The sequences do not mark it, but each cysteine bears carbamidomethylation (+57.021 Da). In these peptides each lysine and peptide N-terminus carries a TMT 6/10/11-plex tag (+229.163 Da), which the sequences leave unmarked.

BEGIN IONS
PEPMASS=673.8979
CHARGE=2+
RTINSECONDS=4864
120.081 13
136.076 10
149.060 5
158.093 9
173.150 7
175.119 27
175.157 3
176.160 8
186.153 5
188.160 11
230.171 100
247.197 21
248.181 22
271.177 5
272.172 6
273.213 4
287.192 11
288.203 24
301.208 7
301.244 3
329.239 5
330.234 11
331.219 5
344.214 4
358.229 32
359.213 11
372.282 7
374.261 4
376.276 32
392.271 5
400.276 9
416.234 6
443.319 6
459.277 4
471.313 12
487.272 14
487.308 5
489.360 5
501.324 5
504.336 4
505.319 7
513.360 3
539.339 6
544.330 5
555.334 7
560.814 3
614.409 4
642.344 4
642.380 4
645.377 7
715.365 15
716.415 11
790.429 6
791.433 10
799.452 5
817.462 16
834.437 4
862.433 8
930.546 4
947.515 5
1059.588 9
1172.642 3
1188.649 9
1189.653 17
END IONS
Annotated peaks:
y1 +R 175.119
y2 +L 288.203
y9 947.515
b1 +G 287.192
b2 +L 400.276
b3 +S 487.308
b4 +G 544.330
b5 +T 645.377
b6 +A 716.415
b7 +T 817.462
b8 +L 930.546
b9 +E 1059.588
y1-NH3 158.093
y2-NH3 271.177
b7-H2O 799.452
a2 372.282
tag ion 230.171
Leading candidate: GLSGTATLELR
Assignment confidence: confident
Modified residues: only the fixed ones
Formula: C55[13C]4H104N15[15N]O19
Matched intensity: 39%
Cleavages seen: 10 of 10
Protein match: Aminopeptidase B (Rnpep, Q8VCT3)
Protein's organism: Mus musculus
Neutral mass: 1345.781 Da
Stretches of unproven order: none

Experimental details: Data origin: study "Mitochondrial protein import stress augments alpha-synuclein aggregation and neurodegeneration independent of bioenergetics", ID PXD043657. The sample originates from Mus musculus. Experimental condition: material: spinal cord, Triton X-100 insoluble fraction; extract: 0.5% Triton X-100 insoluble fraction. The digesting enzyme was trypsin. Acquired on Orbitrap Fusion Lumos.